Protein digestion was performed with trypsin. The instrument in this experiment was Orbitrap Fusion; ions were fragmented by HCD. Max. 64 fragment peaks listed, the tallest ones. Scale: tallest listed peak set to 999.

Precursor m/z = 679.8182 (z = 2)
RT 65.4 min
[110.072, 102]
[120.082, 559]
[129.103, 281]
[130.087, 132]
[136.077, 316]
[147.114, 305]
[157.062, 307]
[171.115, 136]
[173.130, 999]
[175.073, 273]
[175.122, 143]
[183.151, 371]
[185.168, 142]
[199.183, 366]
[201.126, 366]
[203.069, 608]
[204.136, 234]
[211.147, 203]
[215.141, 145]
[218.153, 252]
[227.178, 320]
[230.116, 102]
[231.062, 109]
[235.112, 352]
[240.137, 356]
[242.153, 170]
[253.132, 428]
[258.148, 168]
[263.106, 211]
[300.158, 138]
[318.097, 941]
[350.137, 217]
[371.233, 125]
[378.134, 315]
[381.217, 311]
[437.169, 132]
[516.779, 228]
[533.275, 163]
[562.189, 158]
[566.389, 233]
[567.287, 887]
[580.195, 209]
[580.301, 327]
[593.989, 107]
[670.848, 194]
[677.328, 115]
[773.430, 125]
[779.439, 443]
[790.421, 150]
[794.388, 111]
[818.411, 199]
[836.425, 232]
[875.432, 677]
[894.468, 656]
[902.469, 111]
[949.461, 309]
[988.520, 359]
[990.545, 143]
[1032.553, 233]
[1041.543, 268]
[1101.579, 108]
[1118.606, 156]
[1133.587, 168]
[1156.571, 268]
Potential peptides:
- SDDFDVIGEYAK - 99%
Chemical formula: C60H87N13O23
Calculated monoisotopic mass: 1357.6038 Da
Cleavages seen: 8 of 11
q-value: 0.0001
Measured neutral mass: 1357.622 Da
Order not fixed by the main ion series: S1-D2, V6-I7, G8-E9
Assignments: immonium F = 120.082; y1-18 = 129.103; y1-17 = 130.087; immonium Y = 136.077; y1 = 147.114; a2 = 175.073; y2-17 = 201.126; b2 = 203.069; y2 = 218.153; int. IGE = 300.158; b3 = 318.097; int. GEY = 350.137; int. DDF = 378.134; y3 = 381.217; b5-18 = 562.189; y5 = 567.287; b5 = 580.195; y7 = 779.439; y8 = 894.468; y9 = 1041.543; y10 = 1156.571